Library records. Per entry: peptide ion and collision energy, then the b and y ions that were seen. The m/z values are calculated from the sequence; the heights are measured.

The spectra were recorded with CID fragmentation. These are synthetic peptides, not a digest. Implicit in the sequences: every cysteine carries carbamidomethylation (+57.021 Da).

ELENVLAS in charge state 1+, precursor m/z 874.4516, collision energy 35
486.219	3 = b4
503.282	2 = y5
585.288	38 = b5
632.325	1 = y6
698.372	63 = b6
745.409	1 = y7
769.409	100 = b7

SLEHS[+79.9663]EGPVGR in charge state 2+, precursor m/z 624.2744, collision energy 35
175.119	2 = y1
201.123	7 = b2
232.140	33 = y2
317.615	2 = b5^2
330.166	4 = b3
331.209	3 = y3
382.137	5 = b6^2
391.166	5 = y7^2
410.647	96 = b7^2
428.262	33 = y4
459.695	100 = y8^2
467.225	58 = b4
485.283	89 = y5
508.708	2 = b9^2
524.216	20 = y9^2
537.219	13 = b10^2
580.758	23 = y10^2
634.223	2 = b5
763.266	15 = b6
781.324	43 = y7
820.287	38 = b7
918.383	31 = y8
1016.408	26 = b9
1047.426	5 = y9
1073.430	6 = b10

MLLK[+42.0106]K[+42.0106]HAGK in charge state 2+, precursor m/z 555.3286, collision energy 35
204.134	14 = y2
245.132	33 = b2
275.171	17 = y3
358.216	11 = b3
376.724	12 = y6^2
412.230	26 = y4
433.266	100 = y7^2
453.765	1 = b7^2
482.276	5 = b8^2
489.808	32 = y8^2
528.321	16 = b4
582.336	58 = y5
698.427	13 = b5
752.441	63 = y6
835.486	25 = b6
865.525	81 = y7
906.523	34 = b7
963.544	14 = b8
978.609	8 = y8